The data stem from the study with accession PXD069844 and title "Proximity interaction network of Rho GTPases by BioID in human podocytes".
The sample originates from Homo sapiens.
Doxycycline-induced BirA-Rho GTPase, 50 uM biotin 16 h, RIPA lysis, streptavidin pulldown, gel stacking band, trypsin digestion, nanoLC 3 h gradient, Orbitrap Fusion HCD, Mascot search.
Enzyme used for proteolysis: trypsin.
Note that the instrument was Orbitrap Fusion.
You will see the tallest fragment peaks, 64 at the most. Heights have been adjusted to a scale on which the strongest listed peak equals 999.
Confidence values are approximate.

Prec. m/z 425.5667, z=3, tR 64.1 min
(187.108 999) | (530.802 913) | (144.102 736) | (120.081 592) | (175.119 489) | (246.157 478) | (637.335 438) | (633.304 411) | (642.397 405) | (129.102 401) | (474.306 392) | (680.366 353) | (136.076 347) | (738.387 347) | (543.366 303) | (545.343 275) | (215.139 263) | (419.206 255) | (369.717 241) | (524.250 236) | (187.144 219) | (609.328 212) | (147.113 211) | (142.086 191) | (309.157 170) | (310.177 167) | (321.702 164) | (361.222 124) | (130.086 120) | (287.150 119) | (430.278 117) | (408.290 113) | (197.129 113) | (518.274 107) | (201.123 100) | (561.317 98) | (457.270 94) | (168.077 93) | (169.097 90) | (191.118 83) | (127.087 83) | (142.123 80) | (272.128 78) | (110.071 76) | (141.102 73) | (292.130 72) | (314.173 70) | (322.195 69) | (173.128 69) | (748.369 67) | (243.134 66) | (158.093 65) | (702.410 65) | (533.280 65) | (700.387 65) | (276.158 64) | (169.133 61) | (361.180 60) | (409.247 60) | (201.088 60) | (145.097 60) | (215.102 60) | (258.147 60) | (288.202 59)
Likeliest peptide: DVFRDPALK[Carboxymethyl]R
Posterior probability: 75%
Interpreted peaks:
120.08 → imm(F)
158.09 → y_1-NH3
175.12 → y_1
187.11 → a_2
215.10 → b_2
321.70 → y_5^2+
361.22 → y_2
419.21 → internal FRD
457.27 → y_7^2+
474.31 → y_3
518.27 → b_4
530.80 → y_8^2+
545.34 → y_4
633.30 → b_5
642.40 → y_5